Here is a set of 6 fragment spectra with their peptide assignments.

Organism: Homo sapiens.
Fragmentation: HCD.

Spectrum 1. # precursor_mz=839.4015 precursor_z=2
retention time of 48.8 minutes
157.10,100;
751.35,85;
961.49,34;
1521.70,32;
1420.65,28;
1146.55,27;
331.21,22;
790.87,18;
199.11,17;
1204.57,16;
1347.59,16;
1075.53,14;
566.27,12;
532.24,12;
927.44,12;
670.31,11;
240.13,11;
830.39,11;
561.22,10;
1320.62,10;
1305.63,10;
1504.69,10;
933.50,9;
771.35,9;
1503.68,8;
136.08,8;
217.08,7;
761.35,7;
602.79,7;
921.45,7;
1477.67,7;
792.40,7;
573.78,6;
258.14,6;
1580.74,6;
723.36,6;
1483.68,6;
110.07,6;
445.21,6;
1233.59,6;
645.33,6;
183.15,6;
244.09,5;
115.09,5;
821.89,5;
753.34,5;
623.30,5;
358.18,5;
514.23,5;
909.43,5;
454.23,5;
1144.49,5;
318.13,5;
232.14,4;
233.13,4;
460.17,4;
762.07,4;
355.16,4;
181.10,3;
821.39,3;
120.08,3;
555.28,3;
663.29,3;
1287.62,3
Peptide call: PPYSSPQEFAQDVGR, 0.99
Theoretical neutral mass: 1676.7794 Da | Error: +5.4 ppm | Species: Homo sapiens
Annotation: y_2 at 232.14, y_3 at 331.21, y_6 at 645.33, y_7 at 792.40, y_8 at 921.45, y_10 at 1146.55, y_10++ at 573.78, y_11 at 1233.59, y_12 at 1320.62, y_13 at 1483.68, y_14 at 1580.74, y_14++ at 790.87, b_3 at 358.18, b_4 at 445.21, b_5 at 532.24, b_12 at 1347.59, b_14 at 1503.68, b_5-H2O at 514.23, precursor-H2O++ at 830.39, int. PQE at 355.16, imm F at 120.08, imm Y at 136.08, b_14 isotope at 1504.69

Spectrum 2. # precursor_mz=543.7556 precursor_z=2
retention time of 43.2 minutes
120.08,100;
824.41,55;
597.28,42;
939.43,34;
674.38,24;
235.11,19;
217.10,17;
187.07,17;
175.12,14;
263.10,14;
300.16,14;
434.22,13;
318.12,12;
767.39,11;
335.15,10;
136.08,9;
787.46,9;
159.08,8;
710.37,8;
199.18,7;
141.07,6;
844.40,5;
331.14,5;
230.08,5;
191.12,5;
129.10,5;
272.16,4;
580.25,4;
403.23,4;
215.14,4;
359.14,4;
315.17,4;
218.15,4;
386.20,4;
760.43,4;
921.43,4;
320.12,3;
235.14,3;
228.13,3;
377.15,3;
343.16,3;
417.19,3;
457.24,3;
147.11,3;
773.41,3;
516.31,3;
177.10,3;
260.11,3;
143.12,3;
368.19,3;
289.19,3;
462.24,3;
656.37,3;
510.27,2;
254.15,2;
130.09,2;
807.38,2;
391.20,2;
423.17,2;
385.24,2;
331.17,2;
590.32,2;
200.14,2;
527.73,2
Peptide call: FDGGIYVC[Carbamidomethyl]R, 0.99
Theoretical neutral mass: 1085.4964 Da | Error: +0.2 ppm | Species: Homo sapiens
Annotation: y_1 at 175.12, y_2 at 335.15, y_3 at 434.22, y_4 at 597.28, y_5 at 710.37, y_6 at 767.39, y_7 at 824.41, y_8 at 939.43, b_2 at 263.10, b_3 at 320.12, b_4 at 377.15, y_2-NH3 at 318.12, y_3-NH3 at 417.19, y_4-NH3 at 580.25, y_7-NH3 at 807.38, y_8-H2O at 921.43, b_4-H2O at 359.14, a_2 at 235.11, int. GGI at 228.13, int. DGG at 230.08, int. VC[Carbamidomethyl] at 260.11, int. DGGI at 343.16, int. GGIY at 391.20, int. YVC[Carbamidomethyl] at 423.17, imm F at 120.08, imm Y at 136.08

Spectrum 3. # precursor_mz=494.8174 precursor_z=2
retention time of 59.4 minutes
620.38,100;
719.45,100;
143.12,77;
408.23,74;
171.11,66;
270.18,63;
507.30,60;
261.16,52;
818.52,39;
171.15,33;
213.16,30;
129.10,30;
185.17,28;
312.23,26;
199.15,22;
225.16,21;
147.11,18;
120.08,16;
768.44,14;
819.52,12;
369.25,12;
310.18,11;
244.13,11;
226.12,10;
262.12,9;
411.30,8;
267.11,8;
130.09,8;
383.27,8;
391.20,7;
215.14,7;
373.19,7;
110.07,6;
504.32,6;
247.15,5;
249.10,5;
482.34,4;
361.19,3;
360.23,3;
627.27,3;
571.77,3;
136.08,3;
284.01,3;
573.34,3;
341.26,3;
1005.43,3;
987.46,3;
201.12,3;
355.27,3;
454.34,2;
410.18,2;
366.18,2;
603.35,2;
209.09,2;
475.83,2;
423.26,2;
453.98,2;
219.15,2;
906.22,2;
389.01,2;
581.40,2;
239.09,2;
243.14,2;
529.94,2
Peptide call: GLVVLVFNK, 0.99
Theoretical neutral mass: 987.6117 Da | Error: +8.6 ppm | Species: Homo sapiens
Annotation: y_1 at 147.11, y_2 at 261.16, y_3 at 408.23, y_4 at 507.30, y_5 at 620.38, y_6 at 719.45, y_6++ at 360.23, y_7 at 818.52, b_2 at 171.11, b_3 at 270.18, b_4 at 369.25, b_5 at 482.34, y_1-H2O at 129.10, y_1-NH3 at 130.09, y_2-NH3 at 244.13, y_3-NH3 at 391.20, y_5-NH3 at 603.35, a_2 at 143.12, a_4 at 341.26, int. VV-CO at 171.15, int. LV-CO at 185.17, int. VV at 199.15, int. LV at 213.16, int. VF-CO at 219.15, int. VF at 247.15, int. FN at 262.12, int. LVV at 312.23, int. VFN at 361.19, int. VVLV at 411.30, imm F at 120.08

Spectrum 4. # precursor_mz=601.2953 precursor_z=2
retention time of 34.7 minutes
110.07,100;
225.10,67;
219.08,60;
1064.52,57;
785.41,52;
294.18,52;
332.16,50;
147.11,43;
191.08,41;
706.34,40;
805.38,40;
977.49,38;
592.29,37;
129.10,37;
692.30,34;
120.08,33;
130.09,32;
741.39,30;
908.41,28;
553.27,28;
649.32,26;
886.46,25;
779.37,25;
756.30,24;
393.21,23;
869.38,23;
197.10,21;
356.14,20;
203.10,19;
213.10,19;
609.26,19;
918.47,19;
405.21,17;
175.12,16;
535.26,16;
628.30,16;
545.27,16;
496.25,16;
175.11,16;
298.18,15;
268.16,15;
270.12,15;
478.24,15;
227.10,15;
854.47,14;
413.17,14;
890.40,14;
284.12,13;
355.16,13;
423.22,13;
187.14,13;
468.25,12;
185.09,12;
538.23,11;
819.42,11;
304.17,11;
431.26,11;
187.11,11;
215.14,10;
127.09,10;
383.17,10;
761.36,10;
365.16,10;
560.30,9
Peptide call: HSGTLGPEEFK, 0.99
Theoretical neutral mass: 1200.5775 Da | Error: -1.2 ppm | Species: Homo sapiens
Annotation: y_1 at 147.11, y_2 at 294.18, y_3 at 423.22, y_5 at 649.32, y_6 at 706.34, y_7 at 819.42, y_9 at 977.49, y_10 at 1064.52, b_2 at 225.10, b_4 at 383.17, b_5 at 496.25, b_6 at 553.27, b_8 at 779.37, b_9 at 908.41, y_1-H2O at 129.10, y_1-NH3 at 130.09, y_3-H2O at 405.21, b_4-H2O at 365.16, b_5-H2O at 478.24, b_6-H2O at 535.26, b_8-H2O at 761.36, b_9-H2O at 890.40, a_2 at 197.10, precursor-H2O++ at 592.29, int. TL-CO at 187.14, int. TL at 215.14, int. PE at 227.10, int. LGP at 268.16, int. GPE at 284.12, int. PEE at 356.14, int. GPEE at 413.17, imm H at 110.07, imm F at 120.08

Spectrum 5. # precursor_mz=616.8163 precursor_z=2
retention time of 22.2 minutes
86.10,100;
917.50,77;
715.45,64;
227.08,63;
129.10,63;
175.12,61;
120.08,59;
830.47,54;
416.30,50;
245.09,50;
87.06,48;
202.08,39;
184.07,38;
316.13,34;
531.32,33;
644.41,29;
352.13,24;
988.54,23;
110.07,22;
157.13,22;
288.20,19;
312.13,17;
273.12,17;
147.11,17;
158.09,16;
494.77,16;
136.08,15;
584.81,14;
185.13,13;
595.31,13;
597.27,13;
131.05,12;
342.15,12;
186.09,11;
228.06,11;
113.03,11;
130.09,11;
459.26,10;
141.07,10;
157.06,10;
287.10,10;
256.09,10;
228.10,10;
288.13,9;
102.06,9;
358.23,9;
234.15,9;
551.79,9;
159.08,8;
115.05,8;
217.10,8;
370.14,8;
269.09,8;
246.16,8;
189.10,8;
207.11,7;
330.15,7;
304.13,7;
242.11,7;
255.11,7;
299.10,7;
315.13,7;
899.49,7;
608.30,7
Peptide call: [Carbamyl]-SNASDALDKIR, 0.99
Theoretical neutral mass: 1231.6157 Da | Error: +1.9 ppm
Annotation: y_1 at 175.12, y_2 at 288.20, y_3 at 416.30, y_4 at 531.32, y_5 at 644.41, y_6 at 715.45, y_6++ at 358.23, y_7 at 830.47, y_8 at 917.50, y_8++ at 459.26, y_9 at 988.54, y_9++ at 494.77, y_10++ at 551.79, b_1 at 131.05, b_2 at 245.09, b_3 at 316.13, y_1-NH3 at 158.09, y_8-H2O at 899.49, b_2-H2O at 227.08, b_2-NH3 at 228.06, b_3-NH3 at 299.10, a_3 at 288.13, precursor-NH3++ at 608.30, int. AS-H2O at 141.07, int. AL-CO at 157.13, int. AS at 159.08, int. AL at 185.13, int. NA at 186.09, int. NAS-H2O at 255.11, int. NAS at 273.12, imm L/I at 86.10, imm N at 87.06

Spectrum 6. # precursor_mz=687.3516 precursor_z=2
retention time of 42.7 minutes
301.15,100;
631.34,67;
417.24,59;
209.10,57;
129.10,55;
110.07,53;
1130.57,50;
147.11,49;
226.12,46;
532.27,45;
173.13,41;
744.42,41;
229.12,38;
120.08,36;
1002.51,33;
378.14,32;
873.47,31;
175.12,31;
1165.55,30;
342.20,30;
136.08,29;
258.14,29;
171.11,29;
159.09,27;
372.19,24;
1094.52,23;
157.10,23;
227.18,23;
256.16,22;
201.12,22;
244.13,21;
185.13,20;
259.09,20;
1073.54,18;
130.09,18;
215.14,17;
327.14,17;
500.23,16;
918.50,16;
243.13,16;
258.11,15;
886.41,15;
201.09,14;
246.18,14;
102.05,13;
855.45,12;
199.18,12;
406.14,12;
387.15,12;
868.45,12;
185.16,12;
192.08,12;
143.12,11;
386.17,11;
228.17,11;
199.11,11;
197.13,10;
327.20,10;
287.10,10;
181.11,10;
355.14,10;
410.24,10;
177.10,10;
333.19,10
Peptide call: [Carbamyl]-SIGAEEIVDGNVK, 0.99
Theoretical neutral mass: 1372.6834 Da | Error: +3.8 ppm
Annotation: y_1 at 147.11, y_2 at 246.18, y_4 at 417.24, y_5 at 532.27, y_6 at 631.34, y_7 at 744.42, y_8 at 873.47, y_9 at 1002.51, y_10 at 1073.54, y_11 at 1130.57, b_2 at 244.13, b_3 at 301.15, b_4 at 372.19, y_1-H2O at 129.10, y_1-NH3 at 130.09, y_2-H2O at 228.17, y_8-H2O at 855.45, b_2-H2O at 226.12, int. GAE at 258.11, int. DGN at 287.10, int. EIV at 342.20, int. VDGN at 386.17, int. GAEE at 387.15, imm E at 102.05